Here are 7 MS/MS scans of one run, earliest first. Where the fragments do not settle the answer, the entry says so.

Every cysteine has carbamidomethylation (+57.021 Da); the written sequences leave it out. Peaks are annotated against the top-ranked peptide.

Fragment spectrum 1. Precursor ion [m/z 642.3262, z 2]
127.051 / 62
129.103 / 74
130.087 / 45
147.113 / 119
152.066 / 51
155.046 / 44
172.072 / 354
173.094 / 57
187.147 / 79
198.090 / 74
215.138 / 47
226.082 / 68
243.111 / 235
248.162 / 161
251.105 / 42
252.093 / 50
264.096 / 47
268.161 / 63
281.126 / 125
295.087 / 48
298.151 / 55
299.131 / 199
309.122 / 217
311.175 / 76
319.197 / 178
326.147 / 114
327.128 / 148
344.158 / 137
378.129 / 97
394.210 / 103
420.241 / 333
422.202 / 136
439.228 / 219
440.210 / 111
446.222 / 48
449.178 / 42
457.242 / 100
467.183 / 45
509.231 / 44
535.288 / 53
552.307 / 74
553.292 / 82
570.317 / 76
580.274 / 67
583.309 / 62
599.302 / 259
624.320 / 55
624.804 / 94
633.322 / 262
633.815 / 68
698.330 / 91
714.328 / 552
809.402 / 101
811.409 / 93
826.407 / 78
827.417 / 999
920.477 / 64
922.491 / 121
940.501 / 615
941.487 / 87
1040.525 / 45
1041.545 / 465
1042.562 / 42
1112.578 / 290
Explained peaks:
599.302 y4
714.328 y5 +D
827.417 y6 +L
940.501 y7 +L
1041.545 y8 +T
243.111 b2 +NQ
344.158 b3 +T
457.242 b4 +L
570.317 b5 +L
809.402 y6-18
922.491 y7-18
226.082 b2-17
326.147 b3-18
327.128 b3-17
439.228 b4-18
440.210 b4-17
552.307 b5-18
553.292 b5-17
633.322 precursor-18^2
633.815 precursor-17^2
215.138 int(TL)
Sequence: NQTLLDHWTR (75%) or something unlisted (25%)

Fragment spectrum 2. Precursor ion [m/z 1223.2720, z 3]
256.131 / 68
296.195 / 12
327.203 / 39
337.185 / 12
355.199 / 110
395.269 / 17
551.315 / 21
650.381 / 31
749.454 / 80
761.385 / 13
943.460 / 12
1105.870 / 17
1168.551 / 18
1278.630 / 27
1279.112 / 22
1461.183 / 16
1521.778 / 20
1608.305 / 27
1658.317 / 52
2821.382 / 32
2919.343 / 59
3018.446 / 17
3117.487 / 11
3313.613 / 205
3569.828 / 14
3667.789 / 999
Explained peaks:
943.460 y8
1168.551 y10 +PQ
1521.778 y14
761.385 y14^2
1278.630 y25^2
2919.343 y28 +PVS(+79.97)
3018.446 y29 +V
3117.487 y30 +V
3313.613 y32 +PV
256.131 b3 +SPA
355.199 b4 +V
551.315 b6 +PV
650.381 b7 +V
749.454 b8 +V
2821.382 y28-98
1608.305 y32-98^2
337.185 b4-18
327.203 a4
3667.789 precursor
296.195 int(VPV)
Sequence: SPAVPVVVPVS(+79.97)PSPEVQPAGGDGAPKPQPEEQQQGK (70%) or SPAVPVVVPVSPS(+79.97)PEVQPAGGDGAPKPQPEEQQQGK (15%)
Localization is not certain.

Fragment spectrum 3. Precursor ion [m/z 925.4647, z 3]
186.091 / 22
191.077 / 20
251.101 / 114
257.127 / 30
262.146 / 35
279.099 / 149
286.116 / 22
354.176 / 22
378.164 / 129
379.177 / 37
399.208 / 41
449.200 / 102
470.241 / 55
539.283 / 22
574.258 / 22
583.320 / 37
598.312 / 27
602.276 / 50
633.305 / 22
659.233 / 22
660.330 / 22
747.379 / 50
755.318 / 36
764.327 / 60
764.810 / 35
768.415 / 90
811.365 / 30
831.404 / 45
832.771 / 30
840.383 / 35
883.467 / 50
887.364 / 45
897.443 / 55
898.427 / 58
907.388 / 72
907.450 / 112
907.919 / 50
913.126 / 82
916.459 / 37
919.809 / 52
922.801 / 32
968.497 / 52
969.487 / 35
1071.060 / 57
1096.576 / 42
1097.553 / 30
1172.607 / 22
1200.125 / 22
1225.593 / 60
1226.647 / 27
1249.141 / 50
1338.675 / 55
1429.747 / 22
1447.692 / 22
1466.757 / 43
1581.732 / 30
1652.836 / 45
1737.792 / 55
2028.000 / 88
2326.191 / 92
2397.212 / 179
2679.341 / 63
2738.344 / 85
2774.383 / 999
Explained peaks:
262.146 y2 +SR
399.208 y3 +H
470.241 y4 +A
583.320 y5 +L
768.415 y7 +GQ
897.443 y8 +E
968.497 y9 +A
1225.593 y11 +EQ
1338.675 y12 +L
1466.757 y13 +K
1652.836 y15 +AD
883.467 y16^2 +L
2028.000 y18 +FD
1071.060 y19^2 +I
2326.191 y21 +GQ
2397.212 y22 +A
832.771 y23^3 +V
279.099 b2 +DY
378.164 b3 +V
449.200 b4 +A
747.379 b7 +GQI
831.404 b15-17^2
251.101 a2
2774.383 precursor
Sequence: DYVAGQIFDLADKLEQAEGQLAHSR (99%)
Mods: none
Precursor error: +1.9 ppm
Backbone bonds with an ion: 17 of 24

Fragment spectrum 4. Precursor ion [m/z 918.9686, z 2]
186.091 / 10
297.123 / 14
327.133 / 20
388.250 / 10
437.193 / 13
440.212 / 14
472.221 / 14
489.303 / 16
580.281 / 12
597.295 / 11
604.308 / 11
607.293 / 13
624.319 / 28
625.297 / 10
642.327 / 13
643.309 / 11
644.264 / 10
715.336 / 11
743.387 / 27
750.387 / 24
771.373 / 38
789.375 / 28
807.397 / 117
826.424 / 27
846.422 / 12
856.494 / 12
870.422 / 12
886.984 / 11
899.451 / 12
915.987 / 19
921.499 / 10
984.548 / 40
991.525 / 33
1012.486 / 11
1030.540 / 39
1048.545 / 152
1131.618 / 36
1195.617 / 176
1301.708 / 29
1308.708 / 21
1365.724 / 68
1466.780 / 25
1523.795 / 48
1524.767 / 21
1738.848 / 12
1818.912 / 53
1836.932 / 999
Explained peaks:
388.250 y4
489.303 y5 +T
750.387 y7 +NM(+15.99)
807.397 y8 +G
991.525 y10 +AL
1048.545 y11 +G
1195.617 y12 +F
1308.708 y13 +L
1365.724 y14 +G
1466.780 y15 +T
1523.795 y16 +G
826.424 y17^2 +Q
186.091 b2 +GQ
472.221 b5 +QGT
642.327 b7 +GL
789.375 b8 +F
846.422 b9 +G
1030.540 b11 +AL
856.494 y9-64
984.548 y11-64
1131.618 y12-64
297.123 b3-17
624.319 b7-18
625.297 b7-17
771.373 b8-18
899.451 b10-18
1836.932 precursor
Sequence: GQQGTGLFGALGNM(+15.99)TGAIK (99%)
Mods: oxidation on M14
Precursor error: +1.4 ppm
Backbone bonds with an ion: 12 of 18

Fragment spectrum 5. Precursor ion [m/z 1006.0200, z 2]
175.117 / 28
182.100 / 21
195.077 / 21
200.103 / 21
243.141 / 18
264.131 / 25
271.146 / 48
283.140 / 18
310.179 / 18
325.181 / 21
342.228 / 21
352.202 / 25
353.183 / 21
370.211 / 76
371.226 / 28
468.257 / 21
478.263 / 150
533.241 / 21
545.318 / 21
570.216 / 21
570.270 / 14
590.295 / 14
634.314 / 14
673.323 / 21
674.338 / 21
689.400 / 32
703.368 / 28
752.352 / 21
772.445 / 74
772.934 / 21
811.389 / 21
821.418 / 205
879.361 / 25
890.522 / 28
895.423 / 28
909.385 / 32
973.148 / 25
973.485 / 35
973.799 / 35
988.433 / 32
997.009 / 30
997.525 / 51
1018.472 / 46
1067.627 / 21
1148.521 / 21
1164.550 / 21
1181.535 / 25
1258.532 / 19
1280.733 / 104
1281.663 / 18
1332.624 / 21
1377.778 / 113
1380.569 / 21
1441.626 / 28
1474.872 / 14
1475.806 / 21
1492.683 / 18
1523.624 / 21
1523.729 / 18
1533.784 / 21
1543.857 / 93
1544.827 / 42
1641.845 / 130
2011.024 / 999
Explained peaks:
310.179 y2 +YK
478.263 y4 +PA
1280.733 y12
1377.778 y13 +P
689.400 y13^2
1641.845 y15 +PS(+79.97)
821.418 y15^2
200.103 b2 +QA
271.146 b3 +A
370.211 b4 +V
1533.784 b15
1543.857 y15-98
772.445 y15-98^2
352.202 b4-18
353.183 b4-17
243.141 a3
997.009 precursor-18^2
997.525 precursor-17^2
Sequence: QAAVPS(+79.97)PPPPVLEAVPAYK (90%)
Mods: phosphorylation on S6
Precursor error: +1.4 ppm
Backbone bonds with an ion: 7 of 18

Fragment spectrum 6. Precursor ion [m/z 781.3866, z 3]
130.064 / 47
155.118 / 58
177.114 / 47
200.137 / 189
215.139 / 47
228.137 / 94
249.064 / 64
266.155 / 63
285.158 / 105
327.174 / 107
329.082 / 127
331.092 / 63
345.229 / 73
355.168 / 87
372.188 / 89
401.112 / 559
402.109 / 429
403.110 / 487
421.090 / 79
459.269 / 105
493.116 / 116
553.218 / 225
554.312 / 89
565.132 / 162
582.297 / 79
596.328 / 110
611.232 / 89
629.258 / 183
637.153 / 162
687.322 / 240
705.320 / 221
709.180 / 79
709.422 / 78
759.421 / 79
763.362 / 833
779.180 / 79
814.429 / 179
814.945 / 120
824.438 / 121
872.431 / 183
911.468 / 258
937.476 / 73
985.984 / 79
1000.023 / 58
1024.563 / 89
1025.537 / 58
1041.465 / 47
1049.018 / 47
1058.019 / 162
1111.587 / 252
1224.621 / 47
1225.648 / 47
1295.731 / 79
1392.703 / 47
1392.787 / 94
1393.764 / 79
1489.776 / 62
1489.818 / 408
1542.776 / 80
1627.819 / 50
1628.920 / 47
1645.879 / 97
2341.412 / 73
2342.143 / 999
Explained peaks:
345.229 y3 +LGR
459.269 y4 +N
596.328 y5 +H
709.422 y6 +L
824.438 y7 +D
911.468 y8 +S
1024.563 y9 +L
1111.587 y10 +S
1295.731 y12 +AL
1392.787 y13 +P
1489.818 y14 +P
872.431 y16^2 +SS(+79.97)
985.984 y18^2 +NI
1058.019 y20^2 +GS
228.137 b2 +NL
285.158 b3 +G
372.188 b4 +S
1645.879 y16-98
1049.018 y20-18^2
355.168 b4-17
582.297 b6-17
200.137 a2
Sequence: NLGSNISS(+79.97)PPALSLSDLHNLGR (85%) or NLGSNIS(+79.97)SPPALSLSDLHNLGR (15%)
Localization is not certain.
Mods: phosphorylation on S8
Precursor error: -2.0 ppm
Backbone bonds with an ion: 15 of 21

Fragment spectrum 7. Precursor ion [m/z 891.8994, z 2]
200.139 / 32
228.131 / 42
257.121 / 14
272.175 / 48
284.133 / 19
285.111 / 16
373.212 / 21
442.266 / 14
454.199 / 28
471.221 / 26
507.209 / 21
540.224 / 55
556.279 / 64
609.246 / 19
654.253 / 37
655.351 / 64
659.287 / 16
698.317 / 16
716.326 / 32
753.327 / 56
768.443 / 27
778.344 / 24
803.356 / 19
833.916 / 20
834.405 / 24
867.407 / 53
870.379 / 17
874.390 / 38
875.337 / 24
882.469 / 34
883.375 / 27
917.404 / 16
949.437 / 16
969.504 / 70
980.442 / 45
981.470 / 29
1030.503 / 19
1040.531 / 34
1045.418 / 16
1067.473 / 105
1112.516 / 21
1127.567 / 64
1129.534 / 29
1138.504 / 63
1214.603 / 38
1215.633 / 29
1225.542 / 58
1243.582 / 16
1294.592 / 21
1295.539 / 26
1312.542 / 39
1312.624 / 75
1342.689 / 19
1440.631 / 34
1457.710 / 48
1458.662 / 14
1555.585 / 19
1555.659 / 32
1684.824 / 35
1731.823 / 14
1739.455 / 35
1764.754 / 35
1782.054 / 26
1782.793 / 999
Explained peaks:
272.175 y2 +PR
373.212 y3 +T
540.224 y4 +S(+79.97)
654.253 y5 +N
753.327 y6 +V
980.442 y8 +NI
1067.473 y9 +S
1138.504 y10 +A
1225.542 y11 +S
1440.631 y14 +GAS
1555.659 y15 +D
778.344 y15^2
228.131 b2 +NI
471.221 b5 +DGA
716.326 b8 +SSA
803.356 b9 +S
917.404 b10 +N
1129.534 b12 +IV
1243.582 b13 +N
556.279 y5-98
655.351 y6-98
768.443 y7-98
882.469 y8-98
969.504 y9-98
1040.531 y10-98
1127.567 y11-98
1214.603 y12-98
1294.592 y12-18
1295.539 y12-17
1342.689 y14-98
1457.710 y15-98
454.199 b5-17
698.317 b8-18
1112.516 b12-17
1312.624 b14-98
200.139 a2
883.375 precursor-17^2
1782.793 precursor
Sequence: NIDGASSASNIVNS(+79.97)TPR (60%) or NIDGASSASNIVNST(+79.97)PR (30%)
Localization is not certain.

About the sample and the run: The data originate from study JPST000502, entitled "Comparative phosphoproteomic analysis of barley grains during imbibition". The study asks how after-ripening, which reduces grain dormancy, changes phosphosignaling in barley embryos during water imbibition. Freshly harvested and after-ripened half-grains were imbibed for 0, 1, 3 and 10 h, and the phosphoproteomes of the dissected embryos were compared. The sample: organism: Hordeum vulgare; strain: Golden Promise; material: embryo; extract: phosphopeptide enrichment (HAMMOC, titania). Digestion enzyme: trypsin. For these measurements the instrument was TripleTOF 5600.